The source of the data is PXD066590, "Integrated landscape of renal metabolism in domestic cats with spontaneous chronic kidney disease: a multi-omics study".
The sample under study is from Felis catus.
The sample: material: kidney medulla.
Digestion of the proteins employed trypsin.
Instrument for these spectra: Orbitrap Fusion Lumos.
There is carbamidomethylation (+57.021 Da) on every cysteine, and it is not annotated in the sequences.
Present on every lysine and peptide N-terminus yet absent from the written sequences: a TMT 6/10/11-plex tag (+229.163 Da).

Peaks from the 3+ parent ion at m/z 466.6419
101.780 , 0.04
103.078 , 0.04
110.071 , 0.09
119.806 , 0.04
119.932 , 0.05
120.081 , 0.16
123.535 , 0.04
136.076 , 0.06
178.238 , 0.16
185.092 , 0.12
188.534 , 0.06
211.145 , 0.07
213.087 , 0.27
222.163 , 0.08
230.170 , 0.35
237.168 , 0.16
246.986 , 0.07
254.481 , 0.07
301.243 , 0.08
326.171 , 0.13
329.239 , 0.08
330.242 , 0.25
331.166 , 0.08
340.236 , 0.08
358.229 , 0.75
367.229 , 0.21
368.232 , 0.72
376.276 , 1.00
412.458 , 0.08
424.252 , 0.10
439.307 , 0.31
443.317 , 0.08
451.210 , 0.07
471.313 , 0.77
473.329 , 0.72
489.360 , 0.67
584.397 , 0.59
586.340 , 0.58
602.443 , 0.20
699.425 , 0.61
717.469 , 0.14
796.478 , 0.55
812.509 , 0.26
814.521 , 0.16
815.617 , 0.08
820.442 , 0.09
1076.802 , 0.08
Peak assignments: 376.276 y1, 473.329 y2, 237.168 y2++, 358.229 b1, 471.313 b2, 586.340 b3, 699.425 b4, 812.509 b5, 443.317 a2, 211.145 LP internal, 230.170 intact tag
Possible sequences:
#1 QLDLLLPK (99%)
Calculated mass: 1396.9059 Da; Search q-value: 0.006; Source protein: Prostacyclin synthase (PTGIS, A0ABI7XVQ9); Position in protein: 209-216; Neutral mass: 1396.904 Da; Order not fixed by the main ion series: none